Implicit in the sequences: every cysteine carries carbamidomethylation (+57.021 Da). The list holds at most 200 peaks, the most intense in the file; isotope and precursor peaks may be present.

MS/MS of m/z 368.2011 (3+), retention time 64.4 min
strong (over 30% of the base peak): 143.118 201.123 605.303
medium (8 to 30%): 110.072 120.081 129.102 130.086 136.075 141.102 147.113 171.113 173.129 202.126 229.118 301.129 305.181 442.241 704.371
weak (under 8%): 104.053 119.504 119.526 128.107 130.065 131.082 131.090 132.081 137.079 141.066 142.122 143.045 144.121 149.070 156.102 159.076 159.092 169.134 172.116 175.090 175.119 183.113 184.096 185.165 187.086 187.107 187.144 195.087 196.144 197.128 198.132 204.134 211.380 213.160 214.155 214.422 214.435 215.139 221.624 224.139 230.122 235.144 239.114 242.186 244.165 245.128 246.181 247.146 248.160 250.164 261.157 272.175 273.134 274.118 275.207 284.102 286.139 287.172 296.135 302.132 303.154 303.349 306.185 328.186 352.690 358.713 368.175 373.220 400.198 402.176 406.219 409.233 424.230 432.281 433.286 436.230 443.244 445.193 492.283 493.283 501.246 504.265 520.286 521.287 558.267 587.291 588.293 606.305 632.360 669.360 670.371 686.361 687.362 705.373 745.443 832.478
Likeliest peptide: GIDLVYHTGK [0.99]
Elemental formula: C50H79N13O15
Theoretical neutral mass: 1101.5819 Da
Share of listed intensity explained: 75%
Bonds covered: 8 of 9
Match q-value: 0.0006
Measured neutral mass: 1101.581 Da
Order not shown by the fragments: G1-I2
Labelled peaks:
m/z 110.072: immonium H
m/z 129.102: y1-H2O
m/z 130.086: y1-NH3
m/z 131.082: internal-TG-CO
m/z 131.090: y1-NH3 13C
m/z 136.075: immonium Y
m/z 137.079: immonium Y 13C
m/z 141.066: internal-TG-H2O
m/z 143.118: a2
m/z 144.121: a2 13C
m/z 147.113: y1
m/z 159.076: internal-TG
m/z 171.113: b2
m/z 172.116: b2 13C
m/z 185.165: internal-LV-CO
m/z 187.107: y2-NH3
m/z 201.123: internal-ID-CO
m/z 202.126: internal-ID-CO 13C
m/z 204.134: y2
m/z 213.160: internal-LV
m/z 221.624: y4²⁺
m/z 229.118: internal-ID
m/z 230.122: internal-ID 13C
m/z 239.114: internal-HT
m/z 273.134: internal-YH-CO
m/z 286.139: b3
m/z 287.172: y3-H2O
m/z 296.135: internal-HTG
m/z 301.129: internal-YH
m/z 302.132: internal-YH 13C
m/z 303.154: y5²⁺
m/z 305.181: y3
m/z 306.185: y3 13C
m/z 328.186: internal-DLV
m/z 352.690: y6²⁺
m/z 400.198: internal-VYH
m/z 402.176: internal-YHT
m/z 409.233: y7²⁺
m/z 424.230: y4-H2O
m/z 442.241: y4
m/z 443.244: y4 13C
m/z 501.246: internal-VYHT
m/z 587.291: y5-H2O
m/z 588.293: y5-H2O 13C
m/z 605.303: y5
m/z 606.305: y5 13C
m/z 686.361: y6-H2O
m/z 687.362: y6-H2O 13C
m/z 704.371: y6
m/z 705.373: y6 13C

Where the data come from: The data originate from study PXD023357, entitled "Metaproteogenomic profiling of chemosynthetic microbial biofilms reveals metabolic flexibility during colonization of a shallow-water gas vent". Conditions of this sample: organism: microbial mat metagenome (Epsilon- and Gammaproteobacteria); material: filamentous microbial biofilm; setting: shallow-water marine gas vent, about 3 m depth; extract: total protein, Laemmli buffer and urea, in-gel trypsin digest; method: label-free nanoLC-MS/MS, C18, Q Exactive HF, data-dependent acquisition. Digestion: trypsin.